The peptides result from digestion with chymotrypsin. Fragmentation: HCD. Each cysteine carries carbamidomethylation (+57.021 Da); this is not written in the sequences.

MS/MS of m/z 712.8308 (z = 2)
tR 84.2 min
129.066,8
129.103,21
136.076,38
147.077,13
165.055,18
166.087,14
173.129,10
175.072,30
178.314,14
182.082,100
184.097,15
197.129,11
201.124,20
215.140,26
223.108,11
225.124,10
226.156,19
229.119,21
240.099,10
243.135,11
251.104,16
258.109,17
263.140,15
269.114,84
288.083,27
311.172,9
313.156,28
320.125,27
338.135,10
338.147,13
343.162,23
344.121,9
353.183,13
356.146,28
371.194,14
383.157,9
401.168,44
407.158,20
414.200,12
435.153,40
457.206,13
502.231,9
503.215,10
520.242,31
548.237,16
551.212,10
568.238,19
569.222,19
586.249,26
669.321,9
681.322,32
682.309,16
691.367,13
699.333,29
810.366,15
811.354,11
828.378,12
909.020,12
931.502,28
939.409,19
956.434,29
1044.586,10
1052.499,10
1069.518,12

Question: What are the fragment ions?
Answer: y(1) (182.082) | y(2) (269.114) | y(3) (356.146) | b(2) (243.135) | b(5) (586.249) | b(6) (699.333) | b(7) (828.378) | b(8) (956.434) | b(9) (1069.518) | y(2)-H2O (251.104) | y(3)-H2O (338.135) | b(2)-H2O (225.124) | b(5)-H2O (568.238) | b(5)-NH3 (569.222) | b(6)-H2O (681.322) | b(6)-NH3 (682.309) | b(7)-H2O (810.366) | b(7)-NH3 (811.354) | b(8)-NH3 (939.409) | b(9)-NH3 (1052.499) | a(2) (215.140) | internal SS-CO (147.077) | internal IS-CO (173.129) | internal SS (175.072) | internal IS (201.124) | internal ID (229.119) | internal EQ-H2O (240.099) | internal EQ (258.109) | internal IDN (343.162) | internal DNN (344.121) | internal IEQ-H2O (353.183) | internal IEQ (371.194) | internal IDNN (457.206) | immonium Y (136.076)

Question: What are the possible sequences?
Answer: EIDNNIEQISSY [confident, 99%]

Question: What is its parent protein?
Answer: Keratin, type I cytoskeletal 10 (KRT10, P13645), residues 350 to 361.